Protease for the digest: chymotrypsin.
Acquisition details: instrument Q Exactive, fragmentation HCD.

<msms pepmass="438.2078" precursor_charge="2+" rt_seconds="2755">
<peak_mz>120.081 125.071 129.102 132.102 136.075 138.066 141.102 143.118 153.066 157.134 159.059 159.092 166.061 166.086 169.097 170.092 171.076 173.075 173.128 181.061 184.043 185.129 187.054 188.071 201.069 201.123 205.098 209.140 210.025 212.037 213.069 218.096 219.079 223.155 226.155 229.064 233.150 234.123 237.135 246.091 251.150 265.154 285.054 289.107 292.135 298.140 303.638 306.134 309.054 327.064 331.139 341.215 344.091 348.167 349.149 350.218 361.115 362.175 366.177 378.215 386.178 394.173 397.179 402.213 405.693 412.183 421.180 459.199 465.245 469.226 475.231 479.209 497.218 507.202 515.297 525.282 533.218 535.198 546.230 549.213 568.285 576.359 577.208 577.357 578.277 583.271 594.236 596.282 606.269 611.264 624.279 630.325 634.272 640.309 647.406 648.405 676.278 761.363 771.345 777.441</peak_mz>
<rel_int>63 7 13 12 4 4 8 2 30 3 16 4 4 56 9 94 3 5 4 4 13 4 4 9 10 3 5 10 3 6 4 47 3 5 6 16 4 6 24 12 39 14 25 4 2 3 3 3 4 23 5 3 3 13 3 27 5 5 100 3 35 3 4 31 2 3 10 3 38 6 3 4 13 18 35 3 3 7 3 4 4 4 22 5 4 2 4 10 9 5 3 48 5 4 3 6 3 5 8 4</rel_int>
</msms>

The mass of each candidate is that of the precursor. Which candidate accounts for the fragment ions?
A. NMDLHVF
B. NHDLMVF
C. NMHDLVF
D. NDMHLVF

A.

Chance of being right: 0.99
Identified fragments:
- 120.081: imm F
- 166.086: y1
- 218.096: a2
- 229.064: b2-NH3
- 246.091: b2
- 265.154: y2
- 306.134: b5²⁺
- 344.091: b3-NH3
- 350.218: int(LHV)
- 361.115: b3
- 366.177: int(DLH)
- 402.213: y3
- 465.245: int(DLHV)
- 497.218: int(MDLH)
- 515.297: y4
- 594.236: b5-NH3
- 611.264: b5
- 630.325: y5
- 761.363: y6